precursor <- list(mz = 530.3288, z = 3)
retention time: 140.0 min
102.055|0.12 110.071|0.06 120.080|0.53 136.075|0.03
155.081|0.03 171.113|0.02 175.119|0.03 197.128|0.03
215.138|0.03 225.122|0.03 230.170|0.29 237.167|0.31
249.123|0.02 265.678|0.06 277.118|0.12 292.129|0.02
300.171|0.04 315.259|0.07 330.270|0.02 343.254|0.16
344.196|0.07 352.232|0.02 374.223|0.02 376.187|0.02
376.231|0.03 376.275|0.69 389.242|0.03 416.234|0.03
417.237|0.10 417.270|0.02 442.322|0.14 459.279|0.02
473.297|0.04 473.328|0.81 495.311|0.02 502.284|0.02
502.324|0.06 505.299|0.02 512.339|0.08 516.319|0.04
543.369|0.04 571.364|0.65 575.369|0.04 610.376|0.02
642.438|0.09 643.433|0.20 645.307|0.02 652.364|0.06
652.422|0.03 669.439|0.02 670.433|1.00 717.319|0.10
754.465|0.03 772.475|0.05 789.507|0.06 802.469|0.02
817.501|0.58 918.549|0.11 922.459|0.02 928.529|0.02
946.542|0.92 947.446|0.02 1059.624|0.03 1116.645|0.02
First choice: (tmt)-IVEVFEIGPK(tmt)
Estimated probability: 0.99
Mods: a TMT 6/10/11-plex tag on the N-terminus and a TMT 6/10/11-plex tag on K10; Error: +0.2 ppm; Intensity explained: 87%; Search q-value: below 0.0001; Organism: Felis catus; Measured neutral mass: 1587.965 Da
Marked peaks: 376.275 is y1+ +K(tmt), 473.328 is y2+ +P, 237.167 is y2++, 265.678 is y3++ +G, 643.433 is y4+ +I, 772.475 is y5+ +E, 343.254 is b1+ +(tmt)-I, 442.322 is b2+ +V, 571.364 is b3+ +E, 670.433 is b4+ +V, 817.501 is b5+ +F, 946.542 is b6+ +E, 1059.624 is b7+ +I, 1116.645 is b8+ +G, 512.339 is y3-H2O+, 754.465 is y5-H2O+, 652.422 is b4-H2O+, 928.529 is b6-H2O+, 315.259 is a1+, 543.369 is a3+, 642.438 is a4+, 789.507 is a5+, 918.549 is a6+, 155.081 is int. GP, 171.113 is int. IG, 249.123 is int. FE-CO, 277.118 is int. FE, 376.187 is int. EVF, 102.055 is immonium E, 120.080 is immonium F, 230.170 is whole tag

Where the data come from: Organism of origin: Felis catus. Sample details: material: kidney medulla. Peptides were produced with trypsin as the protease. Spectra from Orbitrap Fusion Lumos.